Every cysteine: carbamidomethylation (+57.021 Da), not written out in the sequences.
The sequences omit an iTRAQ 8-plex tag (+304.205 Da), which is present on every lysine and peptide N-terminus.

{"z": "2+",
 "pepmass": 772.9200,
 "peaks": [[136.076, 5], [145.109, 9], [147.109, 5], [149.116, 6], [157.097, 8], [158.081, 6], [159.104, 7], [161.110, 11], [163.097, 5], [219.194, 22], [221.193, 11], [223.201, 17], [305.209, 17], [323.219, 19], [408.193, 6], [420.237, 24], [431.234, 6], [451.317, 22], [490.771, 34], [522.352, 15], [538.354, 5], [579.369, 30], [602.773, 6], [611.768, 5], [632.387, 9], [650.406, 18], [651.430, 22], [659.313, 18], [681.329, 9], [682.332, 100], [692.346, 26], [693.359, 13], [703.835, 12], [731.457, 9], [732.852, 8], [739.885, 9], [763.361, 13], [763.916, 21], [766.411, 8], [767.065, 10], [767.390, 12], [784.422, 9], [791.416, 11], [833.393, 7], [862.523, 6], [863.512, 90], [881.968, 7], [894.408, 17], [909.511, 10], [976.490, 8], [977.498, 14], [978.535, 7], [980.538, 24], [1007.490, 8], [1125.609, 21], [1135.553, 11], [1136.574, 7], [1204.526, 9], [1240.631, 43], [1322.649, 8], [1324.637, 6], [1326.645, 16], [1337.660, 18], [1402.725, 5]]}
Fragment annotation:
451.32  y1 +K
538.35  y2 +S
651.43  y3 +I
863.51  y5 +PD
978.54  y6 +D
1125.61  y7 +F
420.24  b1 +D
682.33  b3 +FD
894.41  b5 +PD
1007.49  b6 +I
763.92  prec-H2O^2
305.21  intact tag
Interpretation: DFDPDISK - 99%
Chemical formula: C55[13C]14H109N15[15N]2O22
Theoretical neutral mass: 1543.8343 Da
Precursor mass error: -5.8 ppm
Explained intensity: 36%
Bond coverage: 6 of 7
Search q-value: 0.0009
Protein: Glutathione reductase (PTTT1_LOCUS31322, A0A8J9SQ58)
Organism: Phaeodactylum tricornutum
Observed mass: 1543.825 Da
Residues whose order the peaks leave open: P4-D5

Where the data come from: The specimen is from Phaeodactylum tricornutum. The sample: material: cells. Digestion: trypsin. Spectrometer: LTQ Orbitrap Velos.